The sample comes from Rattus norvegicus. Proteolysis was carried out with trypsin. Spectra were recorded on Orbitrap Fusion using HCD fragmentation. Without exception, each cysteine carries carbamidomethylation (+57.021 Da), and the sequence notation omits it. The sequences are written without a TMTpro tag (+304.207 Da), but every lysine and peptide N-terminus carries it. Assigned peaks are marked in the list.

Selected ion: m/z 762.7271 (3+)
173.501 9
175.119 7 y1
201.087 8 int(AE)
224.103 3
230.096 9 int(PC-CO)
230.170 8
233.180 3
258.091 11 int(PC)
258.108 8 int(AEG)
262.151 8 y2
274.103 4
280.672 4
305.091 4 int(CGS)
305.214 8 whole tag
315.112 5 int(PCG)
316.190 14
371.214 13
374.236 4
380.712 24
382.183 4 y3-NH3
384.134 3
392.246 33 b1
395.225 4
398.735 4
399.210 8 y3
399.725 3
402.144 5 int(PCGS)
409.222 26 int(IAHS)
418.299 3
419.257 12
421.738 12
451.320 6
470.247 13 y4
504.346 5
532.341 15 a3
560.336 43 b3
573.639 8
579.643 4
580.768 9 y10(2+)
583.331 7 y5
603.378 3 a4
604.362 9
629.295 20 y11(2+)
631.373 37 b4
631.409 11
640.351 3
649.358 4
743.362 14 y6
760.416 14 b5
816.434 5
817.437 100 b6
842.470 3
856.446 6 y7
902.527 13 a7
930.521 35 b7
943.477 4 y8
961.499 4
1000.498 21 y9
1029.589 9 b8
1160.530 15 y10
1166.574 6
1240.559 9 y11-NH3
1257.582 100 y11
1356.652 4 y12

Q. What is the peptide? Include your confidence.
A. SPAAEGLVPCGSLCIAHSR (confident, 99%)